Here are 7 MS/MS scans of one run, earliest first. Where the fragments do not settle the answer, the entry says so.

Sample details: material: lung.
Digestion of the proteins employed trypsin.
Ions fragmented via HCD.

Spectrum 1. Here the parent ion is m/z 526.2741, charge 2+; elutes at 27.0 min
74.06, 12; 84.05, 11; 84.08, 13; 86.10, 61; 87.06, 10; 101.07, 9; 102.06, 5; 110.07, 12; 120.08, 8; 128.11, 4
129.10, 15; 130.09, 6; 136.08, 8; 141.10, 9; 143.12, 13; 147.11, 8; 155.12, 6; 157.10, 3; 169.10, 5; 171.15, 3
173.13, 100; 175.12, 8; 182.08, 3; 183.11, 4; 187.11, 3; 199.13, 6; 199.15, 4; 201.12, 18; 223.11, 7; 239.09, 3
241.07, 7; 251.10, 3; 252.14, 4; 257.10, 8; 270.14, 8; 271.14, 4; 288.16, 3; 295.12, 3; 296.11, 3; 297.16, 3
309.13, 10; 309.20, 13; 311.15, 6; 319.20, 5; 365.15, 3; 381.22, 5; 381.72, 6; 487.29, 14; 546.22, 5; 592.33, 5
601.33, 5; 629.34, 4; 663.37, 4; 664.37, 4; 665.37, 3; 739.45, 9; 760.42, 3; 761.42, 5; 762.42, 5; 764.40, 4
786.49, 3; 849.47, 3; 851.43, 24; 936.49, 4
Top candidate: SISYNPATAK
Estimated confidence: high, 99%
Lower-ranked matches: n/a
Modifications: none; Formula: C46H74N12O16; Mass error: -0.9 ppm; Precursor neutral mass: 1050.534 Da; Specificity: one end was not made by the enzyme
Annotation: 74.06 (imm. T), 84.08 (imm. K-NH3), 86.10 (imm. L/I), 87.06 (imm. N), 129.10 (y1-H2O), 130.09 (y1-NH3), 136.08 (imm. Y), 141.10 (int. PA-CO), 147.11 (y1), 169.10 (int. PA), 173.13 (a2), 183.11 (b2-H2O), 201.12 (b2), 223.11 (int. SY-CO), 251.10 (int. SY), 270.14 (b3-H2O), 288.16 (b3), 319.20 (y3), 365.15 (int. SYN), 487.29 (y5), 601.33 (y6), 764.40 (y7), 851.43 (y8)

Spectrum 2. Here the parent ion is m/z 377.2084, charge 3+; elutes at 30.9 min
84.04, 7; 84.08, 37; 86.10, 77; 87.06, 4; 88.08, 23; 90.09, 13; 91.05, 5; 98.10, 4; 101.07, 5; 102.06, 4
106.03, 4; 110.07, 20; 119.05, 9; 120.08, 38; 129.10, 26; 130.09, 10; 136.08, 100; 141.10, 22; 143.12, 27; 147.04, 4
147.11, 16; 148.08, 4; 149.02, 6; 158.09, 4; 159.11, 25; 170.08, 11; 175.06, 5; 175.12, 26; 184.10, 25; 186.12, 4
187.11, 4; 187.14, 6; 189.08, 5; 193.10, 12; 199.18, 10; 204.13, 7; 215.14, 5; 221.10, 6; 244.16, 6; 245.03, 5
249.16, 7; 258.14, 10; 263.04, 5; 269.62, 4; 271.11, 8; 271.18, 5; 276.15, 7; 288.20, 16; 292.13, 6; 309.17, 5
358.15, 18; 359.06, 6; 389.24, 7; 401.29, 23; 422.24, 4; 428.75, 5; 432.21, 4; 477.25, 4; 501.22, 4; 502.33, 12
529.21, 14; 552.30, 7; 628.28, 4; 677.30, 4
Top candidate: (+57.02)-YHGNVTLLR
Estimated confidence: low, 55%
Lower-ranked matches: YH(+57.02)GNVTLLR (very low, 15%)
Localization is not certain.
Precursor neutral mass: 1128.603 Da
Annotation, assuming the first: 86.10 (imm. L/I), 87.06 (imm. N), 110.07 (imm. H), 136.08 (imm. Y), 158.09 (y1-NH3), 175.12 (y1), 187.14 (int. TL-CO), 193.10 (a1), 215.14 (int. TL), 271.18 (y2-NH3), 288.20 (y2), 358.15 (b2), 401.29 (y3), 501.22 (a4), 502.33 (y4), 529.21 (b4), 628.28 (b5)

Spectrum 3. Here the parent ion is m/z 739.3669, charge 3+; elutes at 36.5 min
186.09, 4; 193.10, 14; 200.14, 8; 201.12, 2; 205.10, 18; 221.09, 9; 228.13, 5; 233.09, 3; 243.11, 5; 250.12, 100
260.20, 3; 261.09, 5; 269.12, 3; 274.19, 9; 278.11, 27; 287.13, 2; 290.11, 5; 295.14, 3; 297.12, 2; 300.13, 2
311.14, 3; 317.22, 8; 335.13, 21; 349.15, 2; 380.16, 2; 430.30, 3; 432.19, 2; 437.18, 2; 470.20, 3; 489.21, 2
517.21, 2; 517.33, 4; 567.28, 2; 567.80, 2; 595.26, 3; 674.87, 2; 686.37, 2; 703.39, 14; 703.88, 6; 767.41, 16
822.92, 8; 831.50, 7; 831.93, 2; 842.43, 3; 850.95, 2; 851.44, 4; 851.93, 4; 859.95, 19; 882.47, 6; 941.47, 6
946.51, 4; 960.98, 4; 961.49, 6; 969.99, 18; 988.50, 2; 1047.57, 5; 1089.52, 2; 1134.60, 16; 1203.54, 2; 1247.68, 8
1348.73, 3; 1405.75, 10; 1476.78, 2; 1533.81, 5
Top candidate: (+57.02)-GYGYGQGAGTLSTDKGESLGIK
Estimated confidence: low, 60%
Lower-ranked matches: n/a
Precursor neutral mass: 2215.079 Da
Annotation: 186.09 (int. GQ), 193.10 (int. YG-CO), 201.12 (int. LS), 221.09 (int. YG), 243.11 (int. GQG), 250.12 (a2), 260.20 (y2), 278.11 (b2), 287.13 (int. GAGT), 317.22 (y3), 335.13 (b3), 349.15 (int. YGQ), 430.30 (y4), 517.33 (y5), 567.80 (y11^2), 674.87 (y13^2), 686.37 (y7-NH3), 703.39 (y7), 767.41 (y16^2), 822.92 (y17-NH3^2), 831.50 (y8), 850.95 (y18-H2O^2), 851.44 (y18-NH3^2), 859.95 (y18^2), 941.47 (y19^2), 946.51 (y9), 960.98 (y20-H2O^2), 969.99 (y20^2), 1047.57 (y10), 1134.60 (y11), 1247.68 (y12), 1348.73 (y13), 1405.75 (y14), 1476.78 (y15), 1533.81 (y16)

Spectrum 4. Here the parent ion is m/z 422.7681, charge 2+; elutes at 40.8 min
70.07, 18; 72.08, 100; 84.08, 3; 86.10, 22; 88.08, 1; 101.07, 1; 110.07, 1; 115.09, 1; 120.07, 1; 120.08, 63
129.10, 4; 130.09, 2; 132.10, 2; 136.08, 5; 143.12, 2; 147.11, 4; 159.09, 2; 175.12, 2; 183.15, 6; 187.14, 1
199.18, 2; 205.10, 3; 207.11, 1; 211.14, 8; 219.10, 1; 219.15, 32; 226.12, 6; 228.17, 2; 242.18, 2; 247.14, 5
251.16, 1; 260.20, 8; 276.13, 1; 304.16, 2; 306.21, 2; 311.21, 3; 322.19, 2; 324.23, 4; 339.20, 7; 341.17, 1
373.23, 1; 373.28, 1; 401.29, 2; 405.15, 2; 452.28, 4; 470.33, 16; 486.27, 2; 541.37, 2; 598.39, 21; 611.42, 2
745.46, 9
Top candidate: VFGAPLLK
Estimated confidence: high, 99%
Lower-ranked matches: n/a
Modifications: none; Formula: C42H69N9O9; Mass error: -0.2 ppm; Precursor neutral mass: 843.522 Da; Specificity: one end was not made by the enzyme
Annotation: 70.07 (imm. P), 72.08 (imm. V), 84.08 (imm. K-NH3), 86.10 (imm. L/I), 120.08 (imm. F), 129.10 (y1-H2O), 130.09 (y1-NH3), 147.11 (y1), 183.15 (int. PL-CO), 205.10 (int. FG), 211.14 (int. PL), 219.15 (a2), 226.12 (int. GAP), 242.18 (y2-H2O), 247.14 (b2), 260.20 (y2), 276.13 (int. FGA), 304.16 (b3), 324.23 (int. PLL), 339.20 (int. GAPL), 373.23 (y7^2), 373.28 (y3), 470.33 (y4), 541.37 (y5), 598.39 (y6), 745.46 (y7)

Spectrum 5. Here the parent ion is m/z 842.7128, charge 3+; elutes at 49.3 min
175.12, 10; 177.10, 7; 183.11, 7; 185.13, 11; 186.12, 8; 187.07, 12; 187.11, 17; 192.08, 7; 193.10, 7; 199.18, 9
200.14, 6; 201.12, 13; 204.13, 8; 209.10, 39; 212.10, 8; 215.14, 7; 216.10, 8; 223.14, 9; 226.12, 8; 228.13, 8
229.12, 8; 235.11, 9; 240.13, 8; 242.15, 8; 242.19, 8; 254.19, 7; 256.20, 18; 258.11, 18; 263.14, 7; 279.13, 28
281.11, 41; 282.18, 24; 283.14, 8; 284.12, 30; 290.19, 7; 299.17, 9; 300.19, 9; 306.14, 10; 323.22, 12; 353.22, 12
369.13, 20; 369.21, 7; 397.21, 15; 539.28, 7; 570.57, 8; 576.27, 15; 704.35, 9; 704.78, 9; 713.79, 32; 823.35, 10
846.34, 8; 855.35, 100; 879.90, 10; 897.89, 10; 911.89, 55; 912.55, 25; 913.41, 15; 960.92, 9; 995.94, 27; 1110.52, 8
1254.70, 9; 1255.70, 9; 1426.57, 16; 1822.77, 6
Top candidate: AHC(+57.02)LSEVEHDTM(+15.99)PADLPAIAADF
Estimated confidence: fairly high, 90%
Lower-ranked matches: n/a
Modifications: carbamidomethylation on C3 and oxidation on M12; Formula: C108H164N28O38S2; Mass error: -1.5 ppm; Precursor neutral mass: 2525.117 Da; Specificity: one end was not made by the enzyme
Annotation: 209.10 (b2), 258.11 (int. AAD), 281.11 (y2), 282.18 (int. LPA), 284.12 (int. PAD), 353.22 (int. PAIA), 369.13 (b3), 397.21 (int. PADL), 539.28 (int. PAIAAD), 704.78 (b12-H2O^2), 713.79 (b12^2), 846.34 (b15-H2O^2), 855.35 (b15^2), 911.89 (b16^2), 995.94 (b18^2), 1426.57 (b12), 1822.77 (b16)

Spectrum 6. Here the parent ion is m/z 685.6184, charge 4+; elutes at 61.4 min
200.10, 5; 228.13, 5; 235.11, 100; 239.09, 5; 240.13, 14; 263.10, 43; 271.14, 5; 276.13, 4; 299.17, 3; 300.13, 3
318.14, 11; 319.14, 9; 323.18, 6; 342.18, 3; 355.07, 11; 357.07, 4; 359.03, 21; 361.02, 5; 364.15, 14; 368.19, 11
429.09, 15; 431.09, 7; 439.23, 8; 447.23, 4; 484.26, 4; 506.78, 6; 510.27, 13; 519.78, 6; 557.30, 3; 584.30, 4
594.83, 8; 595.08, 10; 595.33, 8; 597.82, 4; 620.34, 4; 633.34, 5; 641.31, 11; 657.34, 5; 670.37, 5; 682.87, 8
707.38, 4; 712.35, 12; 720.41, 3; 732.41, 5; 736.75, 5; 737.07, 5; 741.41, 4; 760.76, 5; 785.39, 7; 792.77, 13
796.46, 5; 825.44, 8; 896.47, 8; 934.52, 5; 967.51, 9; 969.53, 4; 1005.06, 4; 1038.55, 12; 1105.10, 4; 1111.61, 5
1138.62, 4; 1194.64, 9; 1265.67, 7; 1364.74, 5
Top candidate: DFTPAAQAAFQKVVAGVAAALAH(+57.02)KYH
Estimated confidence: low, 40%
Lower-ranked matches: n/a
Precursor neutral mass: 2738.444 Da
Annotation: 200.10 (int. AQ), 228.13 (int. VAG), 235.11 (a2), 240.13 (int. PAA), 263.10 (b2), 271.14 (int. AAQ), 276.13 (int. FQ), 299.17 (int. AGVA), 319.14 (y2), 323.18 (int. H(+57.02)K), 342.18 (int. AAQA), 364.15 (b3), 368.19 (int. PAAQ), 439.23 (int. PAAQA), 447.23 (y3), 484.26 (y8^2), 510.27 (int. PAAQAA), 519.78 (y9^2), 594.83 (y23^4), 595.08 (y23^4 iso1), 595.33 (y23^4 iso2), 597.82 (y11^2), 633.34 (y12^2), 641.31 (y4), 670.37 (y19^3), 682.87 (y13^2), 712.35 (y5), 732.41 (y14^2), 736.75 (y21^3), 792.77 (y23^3), 796.46 (y15^2), 825.44 (y6), 896.47 (y7), 967.51 (y8), 969.53 (y18^2), 1005.06 (y19^2), 1038.55 (y9), 1194.64 (y11), 1265.67 (y12), 1364.74 (y13)

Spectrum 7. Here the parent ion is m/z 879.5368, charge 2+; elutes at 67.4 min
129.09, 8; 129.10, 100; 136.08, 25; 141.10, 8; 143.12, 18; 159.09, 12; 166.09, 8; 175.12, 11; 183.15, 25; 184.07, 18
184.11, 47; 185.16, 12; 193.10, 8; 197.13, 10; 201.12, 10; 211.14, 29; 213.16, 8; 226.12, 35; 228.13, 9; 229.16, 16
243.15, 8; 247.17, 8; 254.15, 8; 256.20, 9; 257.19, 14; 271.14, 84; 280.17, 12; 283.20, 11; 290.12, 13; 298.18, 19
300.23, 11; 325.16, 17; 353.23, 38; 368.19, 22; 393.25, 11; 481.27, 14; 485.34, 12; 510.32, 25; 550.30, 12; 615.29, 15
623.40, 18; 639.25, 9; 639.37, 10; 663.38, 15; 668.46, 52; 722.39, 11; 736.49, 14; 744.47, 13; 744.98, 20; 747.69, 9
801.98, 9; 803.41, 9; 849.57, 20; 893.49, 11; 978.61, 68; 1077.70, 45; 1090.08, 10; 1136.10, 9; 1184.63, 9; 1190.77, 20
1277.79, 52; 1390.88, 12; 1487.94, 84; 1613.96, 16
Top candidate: (+57.02)-VNPLSLVEIILHVVR
Estimated confidence: medium, 70%
Lower-ranked matches: n/a
Precursor neutral mass: 1757.059 Da
Annotation: 129.10 (a1), 175.12 (y1), 183.15 (int. PL-CO), 185.16 (int. LV-CO), 201.12 (int. LS), 211.14 (int. PL), 213.16 (int. LV), 243.15 (a2), 271.14 (b2), 280.17 (int. PLS-H2O), 298.18 (int. PLS), 368.19 (b3), 481.27 (b4), 510.32 (y4), 550.30 (b5-H2O), 623.40 (y5), 639.37 (int. PLSLVE), 663.38 (b6-H2O), 736.49 (y6), 744.47 (y13^2), 744.98 (y13^2 iso1), 849.57 (y7), 978.61 (y8), 1077.70 (y9), 1190.77 (y10), 1277.79 (y11), 1390.88 (y12), 1487.94 (y13)